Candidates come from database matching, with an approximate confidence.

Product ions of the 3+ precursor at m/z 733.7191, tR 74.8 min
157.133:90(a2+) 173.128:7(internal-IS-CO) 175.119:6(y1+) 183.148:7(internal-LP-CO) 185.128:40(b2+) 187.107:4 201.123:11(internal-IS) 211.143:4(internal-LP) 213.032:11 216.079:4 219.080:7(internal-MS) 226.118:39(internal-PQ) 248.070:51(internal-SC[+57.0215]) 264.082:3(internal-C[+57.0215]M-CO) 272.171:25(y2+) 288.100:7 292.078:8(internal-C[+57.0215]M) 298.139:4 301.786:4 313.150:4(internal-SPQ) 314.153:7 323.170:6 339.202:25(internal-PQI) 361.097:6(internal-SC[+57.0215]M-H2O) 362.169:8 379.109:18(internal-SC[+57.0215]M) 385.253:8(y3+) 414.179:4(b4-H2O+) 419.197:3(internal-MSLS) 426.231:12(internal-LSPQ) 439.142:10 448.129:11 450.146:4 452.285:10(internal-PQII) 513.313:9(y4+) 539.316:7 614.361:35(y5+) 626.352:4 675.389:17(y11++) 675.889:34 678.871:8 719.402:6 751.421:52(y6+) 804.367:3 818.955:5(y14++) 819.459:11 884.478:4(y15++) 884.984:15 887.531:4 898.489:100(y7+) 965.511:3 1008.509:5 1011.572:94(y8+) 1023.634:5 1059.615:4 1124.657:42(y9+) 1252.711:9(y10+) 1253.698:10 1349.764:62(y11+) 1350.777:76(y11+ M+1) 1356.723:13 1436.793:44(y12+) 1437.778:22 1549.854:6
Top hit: AISC[+57.0215]MSLSPQIIFHTQLPR 99%
Modified residues: carbamidomethylation on C4
Theoretical neutral mass: 2198.1340 Da
Precursor mass error: +0.7 ppm
Matched intensity: 80%
Bonds covered: 15 of 18
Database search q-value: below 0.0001
Protein: Alpha-galactosidase (SMACR_05810, A0A8S8ZLT1)
Protein positions: 530-548

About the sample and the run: Sample organism: Sordaria macrospora. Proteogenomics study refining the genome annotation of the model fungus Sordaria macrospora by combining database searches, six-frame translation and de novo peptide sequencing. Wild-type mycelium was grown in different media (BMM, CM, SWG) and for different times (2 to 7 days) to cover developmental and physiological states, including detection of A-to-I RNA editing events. Sample details: strain: R19027 (wild type); genotype: wild type; genome: PRJNA391581; material: mycelium; time: 7 days; medium: BMM liquid medium; method: trypsin digestion, pH 8. The peptides come from proteins digested with trypsin.